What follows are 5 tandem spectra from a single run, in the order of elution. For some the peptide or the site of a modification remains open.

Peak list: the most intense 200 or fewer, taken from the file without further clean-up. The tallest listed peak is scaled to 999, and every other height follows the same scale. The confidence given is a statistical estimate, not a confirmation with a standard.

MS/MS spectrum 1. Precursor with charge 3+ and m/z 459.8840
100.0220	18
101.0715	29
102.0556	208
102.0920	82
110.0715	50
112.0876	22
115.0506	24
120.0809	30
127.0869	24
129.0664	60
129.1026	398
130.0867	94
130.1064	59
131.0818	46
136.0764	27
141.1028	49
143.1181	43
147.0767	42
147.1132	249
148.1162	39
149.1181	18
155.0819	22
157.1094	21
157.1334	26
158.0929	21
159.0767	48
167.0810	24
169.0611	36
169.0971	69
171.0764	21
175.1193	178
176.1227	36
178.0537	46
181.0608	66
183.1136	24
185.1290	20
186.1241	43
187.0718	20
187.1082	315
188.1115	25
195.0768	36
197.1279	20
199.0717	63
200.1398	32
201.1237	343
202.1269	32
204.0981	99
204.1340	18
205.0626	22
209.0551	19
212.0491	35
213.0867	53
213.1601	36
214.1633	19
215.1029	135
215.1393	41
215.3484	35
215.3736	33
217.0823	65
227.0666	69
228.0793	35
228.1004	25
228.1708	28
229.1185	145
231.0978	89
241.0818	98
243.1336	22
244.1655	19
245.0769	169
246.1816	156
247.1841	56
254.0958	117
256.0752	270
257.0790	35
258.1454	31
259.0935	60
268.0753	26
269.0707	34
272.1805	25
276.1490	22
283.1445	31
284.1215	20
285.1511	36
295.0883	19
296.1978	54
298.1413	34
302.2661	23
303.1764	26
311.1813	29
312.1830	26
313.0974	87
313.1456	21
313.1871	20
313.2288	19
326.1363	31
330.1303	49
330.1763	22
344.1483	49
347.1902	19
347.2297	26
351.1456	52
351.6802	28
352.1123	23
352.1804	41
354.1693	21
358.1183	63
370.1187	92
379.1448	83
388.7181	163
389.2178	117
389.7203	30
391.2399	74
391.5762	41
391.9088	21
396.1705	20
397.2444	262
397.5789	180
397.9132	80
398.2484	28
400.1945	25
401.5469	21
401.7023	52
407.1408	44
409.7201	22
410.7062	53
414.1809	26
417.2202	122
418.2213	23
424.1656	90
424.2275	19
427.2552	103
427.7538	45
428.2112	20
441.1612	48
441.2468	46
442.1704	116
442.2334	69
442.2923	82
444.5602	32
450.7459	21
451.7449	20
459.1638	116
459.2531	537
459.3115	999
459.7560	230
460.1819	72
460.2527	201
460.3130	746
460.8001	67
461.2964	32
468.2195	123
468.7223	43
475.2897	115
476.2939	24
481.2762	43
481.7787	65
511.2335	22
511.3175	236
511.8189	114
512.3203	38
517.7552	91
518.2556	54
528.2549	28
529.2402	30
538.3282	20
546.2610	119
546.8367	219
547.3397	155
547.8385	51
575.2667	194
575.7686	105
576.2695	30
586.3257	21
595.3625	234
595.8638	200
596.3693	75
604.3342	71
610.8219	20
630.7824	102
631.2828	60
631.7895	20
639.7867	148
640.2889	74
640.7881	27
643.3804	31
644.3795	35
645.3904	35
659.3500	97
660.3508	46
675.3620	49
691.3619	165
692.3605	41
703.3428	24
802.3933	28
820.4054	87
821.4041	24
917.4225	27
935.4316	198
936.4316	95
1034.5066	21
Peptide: VEDVDESEGK[+14.0157]EK
Conf.: very likely
Mods: methylation on K10 | Bond coverage: 9 of 11 | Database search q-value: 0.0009 | Order taken from the database: G9-E11
Fragment assignments: 147.1132 y1+ | 475.2897 y4+ | 604.3342 y5+ | 691.3619 y6+ | 820.4054 y7+ | 410.7062 y7++ | 935.4316 y8+ | 468.2195 y8++ | 1034.5066 y9+ | 517.7552 y9++ | 575.2667 y10++ | 639.7867 y11++ | 229.1185 b2+ | 344.1483 b3+ | 129.1026 y1-H2O+ | 130.0867 y1-NH3+ | 258.1454 y2-H2O+ | 586.3257 y5-H2O+ | 802.3933 y7-H2O+ | 401.7023 y7-H2O++ | 917.4225 y8-H2O+ | 630.7824 y11-H2O++ | 326.1363 b3-H2O+ | 201.1237 a2+ | 330.1303 DVD internal | 102.0556 imm E | 130.1064 y1-H2O+ isotope | 148.1162 y1+ isotope | 202.1269 a2+ isotope | 468.7223 y8++ isotope | 476.2939 y4+ isotope | 518.2556 y9++ isotope | 575.7686 y10++ isotope | 576.2695 y10++ 2nd isotope | 631.2828 y11-H2O++ isotope | 631.7895 y11-H2O++ 2nd isotope | 640.2889 y11++ isotope | 640.7881 y11++ 2nd isotope | 692.3605 y6+ isotope | 821.4041 y7+ isotope | 936.4316 y8+ isotope

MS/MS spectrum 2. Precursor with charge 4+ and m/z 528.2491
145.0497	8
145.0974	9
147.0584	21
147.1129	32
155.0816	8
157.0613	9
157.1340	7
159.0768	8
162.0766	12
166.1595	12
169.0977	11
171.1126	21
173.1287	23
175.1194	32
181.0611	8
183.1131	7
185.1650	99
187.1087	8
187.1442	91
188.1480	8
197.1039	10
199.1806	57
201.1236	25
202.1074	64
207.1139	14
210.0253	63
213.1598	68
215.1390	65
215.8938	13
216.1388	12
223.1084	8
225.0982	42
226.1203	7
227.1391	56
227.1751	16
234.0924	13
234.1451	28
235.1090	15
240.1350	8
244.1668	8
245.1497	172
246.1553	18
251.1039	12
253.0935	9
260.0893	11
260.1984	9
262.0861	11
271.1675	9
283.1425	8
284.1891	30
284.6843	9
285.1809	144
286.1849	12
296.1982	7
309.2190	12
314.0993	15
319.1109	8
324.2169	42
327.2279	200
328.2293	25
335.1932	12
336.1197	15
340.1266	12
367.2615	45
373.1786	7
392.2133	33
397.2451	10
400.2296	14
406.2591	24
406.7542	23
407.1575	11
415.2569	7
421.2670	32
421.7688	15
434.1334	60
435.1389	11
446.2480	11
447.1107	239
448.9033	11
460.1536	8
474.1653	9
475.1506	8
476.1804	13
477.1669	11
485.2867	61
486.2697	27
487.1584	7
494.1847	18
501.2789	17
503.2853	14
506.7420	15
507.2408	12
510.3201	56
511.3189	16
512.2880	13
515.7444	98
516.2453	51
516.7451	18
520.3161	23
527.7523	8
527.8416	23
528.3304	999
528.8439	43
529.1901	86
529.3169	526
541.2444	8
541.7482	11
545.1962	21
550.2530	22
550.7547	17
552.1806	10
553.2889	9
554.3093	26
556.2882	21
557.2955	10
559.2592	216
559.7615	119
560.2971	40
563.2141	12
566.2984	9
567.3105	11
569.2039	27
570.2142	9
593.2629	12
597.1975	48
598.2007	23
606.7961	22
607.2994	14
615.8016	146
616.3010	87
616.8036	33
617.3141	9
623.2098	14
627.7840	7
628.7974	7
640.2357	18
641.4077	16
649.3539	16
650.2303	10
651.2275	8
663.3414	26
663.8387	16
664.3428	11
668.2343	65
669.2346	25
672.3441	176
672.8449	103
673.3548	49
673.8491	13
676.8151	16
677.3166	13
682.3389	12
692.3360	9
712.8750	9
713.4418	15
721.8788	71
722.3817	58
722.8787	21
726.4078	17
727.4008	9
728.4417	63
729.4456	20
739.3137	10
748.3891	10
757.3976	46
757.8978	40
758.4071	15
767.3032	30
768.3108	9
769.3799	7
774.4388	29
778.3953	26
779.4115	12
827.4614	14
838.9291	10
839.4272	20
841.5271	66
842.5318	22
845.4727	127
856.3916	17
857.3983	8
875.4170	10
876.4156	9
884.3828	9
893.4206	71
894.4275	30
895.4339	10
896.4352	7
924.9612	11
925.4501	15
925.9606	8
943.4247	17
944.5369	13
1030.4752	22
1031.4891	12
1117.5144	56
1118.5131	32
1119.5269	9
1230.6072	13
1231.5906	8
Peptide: C[+71.0371]SGDYAVLISHDEEKGTSK
Conf.: likely
Fragment assignments: 147.1129 y1+ | 234.1451 y2+ | 335.1932 y3+ | 392.2133 y4+ | 649.3539 y6+ | 778.3953 y7+ | 893.4206 y8+ | 1030.4752 y9+ | 515.7444 y9++ | 1117.5144 y10+ | 559.2592 y10++ | 373.1786 y10+++ | 1230.6072 y11+ | 615.8016 y11++ | 672.3441 y12++ | 721.8788 y13++ | 757.3976 y14++ | 838.9291 y15++ | 924.9612 y17++ | 262.0861 b2+ | 319.1109 b3+ | 434.1334 b4+ | 597.1975 b5+ | 668.2343 b6+ | 767.3032 b7+ | 503.2853 y5-NH3+ | 875.4170 y8-H2O+ | 506.7420 y9-H2O++ | 550.2530 y10-H2O++ | 606.7961 y11-H2O++ | 663.3414 y12-H2O++ | 712.8750 y13-H2O++ | 748.3891 y14-H2O++ | 650.2303 b6-H2O+ | 147.0584 a1+ | 234.0924 a2+ | 569.2039 a5+ | 640.2357 a6+ | 739.3137 a7+ | 260.0893 SGD internal | 336.1197 GDY internal | 340.1266 SHD internal | 407.1575 GDYA internal | 435.1389 b4+ isotope | 507.2408 y9-H2O++ isotope | 516.2453 y9++ isotope | 516.7451 y9++ 2nd isotope | 550.7547 y10-H2O++ isotope | 559.7615 y10++ isotope | 598.2007 b5+ isotope | 607.2994 y11-H2O++ isotope | 616.3010 y11++ isotope | 616.8036 y11++ 2nd isotope | 651.2275 b6-H2O+ isotope | 663.8387 y12-H2O++ isotope | 664.3428 y12-H2O++ 2nd isotope | 669.2346 b6+ isotope | 672.8449 y12++ isotope | 722.3817 y13++ isotope | 722.8787 y13++ 2nd isotope | 757.8978 y14++ isotope | 768.3108 b7+ isotope | 876.4156 y8-H2O+ isotope | 894.4275 y8+ isotope | 895.4339 y8+ 2nd isotope | 896.4352 y8+ 3rd isotope | 1118.5131 y10+ isotope

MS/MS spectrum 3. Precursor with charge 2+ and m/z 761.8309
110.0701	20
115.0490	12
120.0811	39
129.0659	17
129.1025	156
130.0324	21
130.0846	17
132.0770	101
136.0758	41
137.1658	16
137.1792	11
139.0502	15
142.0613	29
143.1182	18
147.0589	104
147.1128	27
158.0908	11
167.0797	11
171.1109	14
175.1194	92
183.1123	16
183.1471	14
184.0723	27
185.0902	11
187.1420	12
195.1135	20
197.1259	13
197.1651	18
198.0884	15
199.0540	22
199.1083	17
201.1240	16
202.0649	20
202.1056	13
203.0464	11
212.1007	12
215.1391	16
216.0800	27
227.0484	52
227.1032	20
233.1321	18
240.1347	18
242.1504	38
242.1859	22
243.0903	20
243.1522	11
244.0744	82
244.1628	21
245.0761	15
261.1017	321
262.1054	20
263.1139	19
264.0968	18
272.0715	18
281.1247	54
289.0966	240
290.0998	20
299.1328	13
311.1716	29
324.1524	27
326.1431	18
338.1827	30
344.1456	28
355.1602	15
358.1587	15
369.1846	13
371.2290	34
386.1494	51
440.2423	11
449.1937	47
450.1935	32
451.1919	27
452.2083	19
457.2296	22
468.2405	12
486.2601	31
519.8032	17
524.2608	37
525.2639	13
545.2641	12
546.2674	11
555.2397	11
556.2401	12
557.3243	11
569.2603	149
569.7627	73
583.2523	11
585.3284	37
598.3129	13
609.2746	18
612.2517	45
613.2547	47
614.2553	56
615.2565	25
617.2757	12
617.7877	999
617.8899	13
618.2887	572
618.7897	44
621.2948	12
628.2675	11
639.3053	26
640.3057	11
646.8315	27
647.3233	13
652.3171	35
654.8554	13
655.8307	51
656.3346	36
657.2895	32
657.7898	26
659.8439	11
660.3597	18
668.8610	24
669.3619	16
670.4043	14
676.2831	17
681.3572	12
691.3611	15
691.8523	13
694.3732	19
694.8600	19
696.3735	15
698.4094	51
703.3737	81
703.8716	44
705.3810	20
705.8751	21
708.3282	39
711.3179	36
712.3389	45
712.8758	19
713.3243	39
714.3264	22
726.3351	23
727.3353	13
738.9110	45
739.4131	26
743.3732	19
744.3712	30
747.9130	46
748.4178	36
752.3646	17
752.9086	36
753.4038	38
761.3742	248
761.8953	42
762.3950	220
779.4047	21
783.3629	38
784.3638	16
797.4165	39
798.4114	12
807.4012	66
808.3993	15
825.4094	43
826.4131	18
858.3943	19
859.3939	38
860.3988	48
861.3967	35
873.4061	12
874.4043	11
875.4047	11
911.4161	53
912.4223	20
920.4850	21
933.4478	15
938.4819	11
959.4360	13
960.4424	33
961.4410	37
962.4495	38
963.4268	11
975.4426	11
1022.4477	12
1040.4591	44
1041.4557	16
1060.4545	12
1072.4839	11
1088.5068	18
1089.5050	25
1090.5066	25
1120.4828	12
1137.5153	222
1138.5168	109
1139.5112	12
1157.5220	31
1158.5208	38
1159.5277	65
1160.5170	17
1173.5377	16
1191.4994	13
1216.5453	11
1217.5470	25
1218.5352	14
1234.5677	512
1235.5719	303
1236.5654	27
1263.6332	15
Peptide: NC[+71.0371]PPEQMQWYR
Conf.: likely
Fragment assignments: 175.1194 y1+ | 338.1827 y2+ | 524.2608 y3+ | 652.3171 y4+ | 783.3629 y5+ | 911.4161 y6+ | 1040.4591 y7+ | 1137.5153 y8+ | 569.2603 y8++ | 1234.5677 y9+ | 617.7877 y9++ | 289.0966 b2+ | 386.1494 b3+ | 612.2517 b5+ | 158.0908 y1-NH3+ | 1022.4477 y7-H2O+ | 1120.4828 y8-NH3+ | 1216.5453 y9-H2O+ | 1217.5470 y9-NH3+ | 609.2746 y9-NH3++ | 272.0715 b2-NH3+ | 261.1017 a2+ | 358.1587 a3+ | 195.1135 PP internal | 199.1083 PE-CO internal | 227.1032 PE internal | 355.1602 PEQ internal | 583.2523 PPEQM internal | 711.3179 PPEQMQ internal | 136.0758 imm Y | 262.1054 a2+ isotope | 290.0998 b2+ isotope | 525.2639 y3+ isotope | 569.7627 y8++ isotope | 618.2887 y9++ isotope | 618.7897 y9++ 2nd isotope | 784.3638 y5+ isotope | 912.4223 y6+ isotope | 1041.4557 y7+ isotope | 1138.5168 y8+ isotope | 1139.5112 y8+ 2nd isotope | 1235.5719 y9+ isotope | 1236.5654 y9+ 2nd isotope

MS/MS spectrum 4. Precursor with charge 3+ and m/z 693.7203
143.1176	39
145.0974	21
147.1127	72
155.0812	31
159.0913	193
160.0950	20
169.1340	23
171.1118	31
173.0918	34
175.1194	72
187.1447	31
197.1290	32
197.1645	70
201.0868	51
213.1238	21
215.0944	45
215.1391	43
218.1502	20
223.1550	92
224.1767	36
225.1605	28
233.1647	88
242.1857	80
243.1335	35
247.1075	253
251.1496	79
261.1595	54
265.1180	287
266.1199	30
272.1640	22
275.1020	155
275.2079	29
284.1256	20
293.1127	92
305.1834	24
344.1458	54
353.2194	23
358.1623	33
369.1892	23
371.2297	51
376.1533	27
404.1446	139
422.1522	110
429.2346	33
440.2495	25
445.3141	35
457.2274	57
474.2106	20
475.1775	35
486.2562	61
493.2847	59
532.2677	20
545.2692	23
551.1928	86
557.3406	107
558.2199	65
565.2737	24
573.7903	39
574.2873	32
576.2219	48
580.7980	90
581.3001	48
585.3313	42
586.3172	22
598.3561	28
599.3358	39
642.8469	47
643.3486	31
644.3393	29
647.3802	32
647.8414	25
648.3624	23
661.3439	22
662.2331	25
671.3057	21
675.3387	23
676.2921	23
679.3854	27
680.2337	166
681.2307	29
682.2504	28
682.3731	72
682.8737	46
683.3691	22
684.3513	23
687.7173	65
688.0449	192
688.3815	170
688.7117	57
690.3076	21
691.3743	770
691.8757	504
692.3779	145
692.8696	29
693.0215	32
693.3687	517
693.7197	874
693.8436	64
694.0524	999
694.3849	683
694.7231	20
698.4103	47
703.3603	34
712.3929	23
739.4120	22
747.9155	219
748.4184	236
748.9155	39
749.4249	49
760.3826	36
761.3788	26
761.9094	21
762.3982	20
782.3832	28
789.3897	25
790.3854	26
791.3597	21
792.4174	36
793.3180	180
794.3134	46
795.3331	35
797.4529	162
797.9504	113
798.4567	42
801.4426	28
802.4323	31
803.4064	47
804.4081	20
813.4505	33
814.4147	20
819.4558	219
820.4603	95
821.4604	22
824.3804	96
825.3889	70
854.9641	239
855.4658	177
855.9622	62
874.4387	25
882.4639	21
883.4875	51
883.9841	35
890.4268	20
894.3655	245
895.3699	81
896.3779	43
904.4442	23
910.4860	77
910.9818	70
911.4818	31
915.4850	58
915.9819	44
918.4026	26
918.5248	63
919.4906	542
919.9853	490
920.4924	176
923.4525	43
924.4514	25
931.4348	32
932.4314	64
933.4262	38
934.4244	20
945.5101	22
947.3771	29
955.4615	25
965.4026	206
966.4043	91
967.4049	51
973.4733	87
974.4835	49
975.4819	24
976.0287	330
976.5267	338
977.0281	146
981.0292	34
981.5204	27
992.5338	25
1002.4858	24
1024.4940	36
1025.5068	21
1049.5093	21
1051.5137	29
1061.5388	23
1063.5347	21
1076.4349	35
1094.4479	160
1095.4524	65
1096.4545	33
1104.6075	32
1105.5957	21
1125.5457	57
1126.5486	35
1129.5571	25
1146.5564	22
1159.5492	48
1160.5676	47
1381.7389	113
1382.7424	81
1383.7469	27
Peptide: unknown

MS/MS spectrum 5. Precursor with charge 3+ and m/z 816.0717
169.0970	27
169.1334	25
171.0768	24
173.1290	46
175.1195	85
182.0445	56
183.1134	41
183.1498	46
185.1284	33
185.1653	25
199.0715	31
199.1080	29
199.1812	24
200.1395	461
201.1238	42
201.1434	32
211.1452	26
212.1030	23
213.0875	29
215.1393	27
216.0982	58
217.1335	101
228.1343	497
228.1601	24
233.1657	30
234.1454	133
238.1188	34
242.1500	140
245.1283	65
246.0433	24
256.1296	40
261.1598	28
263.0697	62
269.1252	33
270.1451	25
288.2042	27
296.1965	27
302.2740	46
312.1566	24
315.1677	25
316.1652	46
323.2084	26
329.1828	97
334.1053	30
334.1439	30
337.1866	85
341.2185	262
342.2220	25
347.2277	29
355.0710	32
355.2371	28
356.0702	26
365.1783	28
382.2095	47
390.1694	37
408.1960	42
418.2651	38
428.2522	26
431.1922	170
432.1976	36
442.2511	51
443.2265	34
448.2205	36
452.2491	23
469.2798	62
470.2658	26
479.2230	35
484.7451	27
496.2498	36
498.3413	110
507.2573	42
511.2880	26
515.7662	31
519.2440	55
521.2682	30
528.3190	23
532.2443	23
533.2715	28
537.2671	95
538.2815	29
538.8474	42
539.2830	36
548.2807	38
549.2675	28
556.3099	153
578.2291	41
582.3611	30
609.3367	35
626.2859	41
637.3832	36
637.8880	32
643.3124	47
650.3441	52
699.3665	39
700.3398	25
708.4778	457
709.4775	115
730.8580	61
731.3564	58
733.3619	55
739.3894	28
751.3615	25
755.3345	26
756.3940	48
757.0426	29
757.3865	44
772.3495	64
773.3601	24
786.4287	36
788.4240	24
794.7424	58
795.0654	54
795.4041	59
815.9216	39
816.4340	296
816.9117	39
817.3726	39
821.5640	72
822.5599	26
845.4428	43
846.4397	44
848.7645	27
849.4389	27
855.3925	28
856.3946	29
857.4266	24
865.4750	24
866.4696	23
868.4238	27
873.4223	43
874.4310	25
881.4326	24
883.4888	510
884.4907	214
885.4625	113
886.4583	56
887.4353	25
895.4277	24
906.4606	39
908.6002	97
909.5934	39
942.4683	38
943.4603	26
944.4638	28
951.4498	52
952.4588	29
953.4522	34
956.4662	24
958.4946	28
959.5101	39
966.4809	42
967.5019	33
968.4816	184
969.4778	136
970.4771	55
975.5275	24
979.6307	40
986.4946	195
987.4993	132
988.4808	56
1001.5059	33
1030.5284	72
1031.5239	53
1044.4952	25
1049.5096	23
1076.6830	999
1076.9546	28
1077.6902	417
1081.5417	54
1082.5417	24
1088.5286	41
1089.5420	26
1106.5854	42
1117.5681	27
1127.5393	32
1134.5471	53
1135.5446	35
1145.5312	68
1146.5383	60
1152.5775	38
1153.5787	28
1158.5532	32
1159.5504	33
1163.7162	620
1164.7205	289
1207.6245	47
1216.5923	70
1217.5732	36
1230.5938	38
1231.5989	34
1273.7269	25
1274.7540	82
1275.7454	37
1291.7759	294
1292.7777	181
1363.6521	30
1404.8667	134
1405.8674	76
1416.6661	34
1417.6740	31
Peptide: LPGNLNFETPFADM[+15.9949]PN[-17.0265]GLTAISK
Conf.: likely
Fragment assignments: 234.1454 y2+ | 347.2277 y3+ | 418.2651 y4+ | 786.4287 y8+ | 883.4888 y9+ | 442.2511 y9++ | 1030.5284 y10+ | 515.7662 y10++ | 1145.5312 y11+ | 1216.5923 y12+ | 1363.6521 y13+ | 730.8580 y14++ | 211.1452 b2+ | 382.2095 b4+ | 609.3367 b6+ | 756.3940 b7+ | 885.4625 b8+ | 986.4946 b9+ | 1230.5938 b11+ | 1416.6661 b13+ | 201.1238 y4-NH3++ | 865.4750 y9-H2O+ | 507.2573 y10-NH3++ | 1127.5393 y11-H2O+ | 1158.5532 y22-NH3++ | 365.1783 b4-NH3+ | 739.3894 b7-NH3+ | 868.4238 b8-NH3+ | 968.4816 b9-H2O+ | 183.1498 a2+ | 958.4946 a9+ | 794.7424 precursor-CH4SO+++ | 269.1252 PGN internal | 316.1652 PFA internal | 334.1053 ADM[+15.9949] internal | 431.1922 PFAD internal | 496.2498 PGNLN internal | 537.2671 PN[-17.0265]GLTA internal | 578.2291 PFADM[+15.9949] internal | 432.1976 PFAD internal isotope | 731.3564 y14++ isotope | 884.4907 y9+ isotope | 886.4583 b8+ isotope | 969.4778 b9-H2O+ isotope | 970.4771 b9-H2O+ 2nd isotope | 987.4993 b9+ isotope | 1031.5239 y10+ isotope | 1146.5383 y11+ isotope | 1231.5989 b11+ isotope | 1417.6740 b13+ isotope

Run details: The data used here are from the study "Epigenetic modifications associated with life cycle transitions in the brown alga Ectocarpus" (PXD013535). Material from Ectocarpus siliculosus was analysed. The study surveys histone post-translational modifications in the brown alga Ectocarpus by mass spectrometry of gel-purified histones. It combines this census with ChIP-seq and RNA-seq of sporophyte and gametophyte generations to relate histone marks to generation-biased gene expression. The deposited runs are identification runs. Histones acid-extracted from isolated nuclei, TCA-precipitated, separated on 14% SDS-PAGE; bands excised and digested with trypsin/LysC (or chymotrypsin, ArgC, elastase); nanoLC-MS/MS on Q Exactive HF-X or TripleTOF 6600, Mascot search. Digestion: trypsin. These are HCD spectra acquired on Q Exactive HF-X.